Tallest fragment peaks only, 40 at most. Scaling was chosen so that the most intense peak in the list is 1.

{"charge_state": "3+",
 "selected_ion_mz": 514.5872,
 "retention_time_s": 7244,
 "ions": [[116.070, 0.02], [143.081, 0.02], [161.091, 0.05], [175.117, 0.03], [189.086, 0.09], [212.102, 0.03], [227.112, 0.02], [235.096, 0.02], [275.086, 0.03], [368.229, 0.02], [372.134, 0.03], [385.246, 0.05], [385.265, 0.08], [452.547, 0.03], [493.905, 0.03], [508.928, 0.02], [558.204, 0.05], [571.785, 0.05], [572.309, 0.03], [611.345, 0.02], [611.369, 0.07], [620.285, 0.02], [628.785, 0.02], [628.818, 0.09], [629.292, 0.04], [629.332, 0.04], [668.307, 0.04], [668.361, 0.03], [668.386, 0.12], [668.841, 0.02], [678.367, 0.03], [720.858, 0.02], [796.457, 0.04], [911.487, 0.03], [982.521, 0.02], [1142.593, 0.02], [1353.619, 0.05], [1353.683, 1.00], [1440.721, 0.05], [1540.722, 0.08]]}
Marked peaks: 175.117: y(1) +R; 385.265: y(3) +PL; 611.345: y(5) +PE; 668.361: y(6) +G; 796.457: y(7) +K; 911.487: y(8) +D; 982.521: y(9) +A; 1142.593: y(10) +C(cam); 571.785: y(10)^2; 628.818: y(11)^2 +N; 1353.683: y(12) +P; 1440.721: y(13) +S; 720.858: y(13)^2; 189.086: b(2) +TS; 368.229: y(3)-NH3; 620.285: y(11)-NH3^2; 668.307: y(12)-H2O^2; 668.841: y(12)-NH3^2; 161.091: a(2); 508.928: precursor-NH3^3; 212.102: int PN; 372.134: int PNC(cam); 558.204: int PNC(cam)AD
ID: TSPNC(cam)ADKGPEPLR - 0.99
Formula: C63H104N20O23S
Monoisotopic mass: 1540.7304 Da
Intensity explained: 73%
Bond coverage: 11 of 13
Neutral mass: 1540.740 Da
Residues the ladder does not order: P10-E11, P12-L13

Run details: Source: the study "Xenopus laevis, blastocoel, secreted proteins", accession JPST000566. Sample organism: Xenopus laevis. Cleaved with trypsin.